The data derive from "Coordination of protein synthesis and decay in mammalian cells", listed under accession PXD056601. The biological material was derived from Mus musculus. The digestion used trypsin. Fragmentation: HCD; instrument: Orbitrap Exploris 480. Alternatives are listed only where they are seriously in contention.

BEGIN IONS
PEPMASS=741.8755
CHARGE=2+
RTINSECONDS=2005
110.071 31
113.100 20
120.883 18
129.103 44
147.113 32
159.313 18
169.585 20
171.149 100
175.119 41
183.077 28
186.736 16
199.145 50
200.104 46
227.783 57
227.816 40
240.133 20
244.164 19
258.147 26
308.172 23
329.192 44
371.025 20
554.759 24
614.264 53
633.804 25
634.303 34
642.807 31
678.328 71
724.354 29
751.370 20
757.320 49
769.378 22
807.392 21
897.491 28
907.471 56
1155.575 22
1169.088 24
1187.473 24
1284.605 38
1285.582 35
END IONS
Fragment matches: 171.149 -> a(2), 199.145 -> b(2), 129.103 -> y(1)-H2O, 1284.605 -> y(10), 634.303 -> y(10)-NH3^2, 147.113 -> y(1), 642.807 -> y(10)^2, 110.071 -> imm H, 897.491 -> y(7), 258.147 -> y(2)-H2O, 633.804 -> y(10)-H2O^2, 554.759 -> b(9)^2, 1155.575 -> y(9), 769.378 -> y(6), 751.370 -> y(6)-H2O
Candidate: VVEEEKQEHVEK, probability 0.99
PTMs: none
Cleavages seen: 6 of 11
From protein: Microtubule-actin cross-linking factor 1, isoforms 1/2/3/4 (Macf1, Q9QXZ0)
Residues: 1419-1430
Precursor neutral mass: 1481.736 Da
Residues the ladder does not order: Q7-H9, V10-E11